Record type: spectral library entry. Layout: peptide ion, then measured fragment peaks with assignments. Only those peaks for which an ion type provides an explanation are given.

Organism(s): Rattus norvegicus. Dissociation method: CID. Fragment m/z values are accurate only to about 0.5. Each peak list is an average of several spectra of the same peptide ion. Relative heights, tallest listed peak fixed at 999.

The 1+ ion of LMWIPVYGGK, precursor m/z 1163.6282
{424.20, 135}[y4] {425.30, 15}[y4 iso1]
{620.30, 999}[y6] {733.50, 119}[y7]
{734.40, 27}[y7 iso1] {919.40, 126}[y8]
{920.50, 54}[y8 iso1]
Certainty: 99%

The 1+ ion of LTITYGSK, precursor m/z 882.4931
{291.20, 104}[y3] {411.20, 31}[b4-H2O]
{454.20, 362}[y4] {555.20, 519}[y5]
{556.20, 112}[y5 iso1] {631.30, 85}[b6-H2O]
{668.30, 258}[y6] {718.30, 123}[b7-H2O]
{769.40, 49}[y7] {864.30, 999}[precursor-H2O]
Certainty: 99%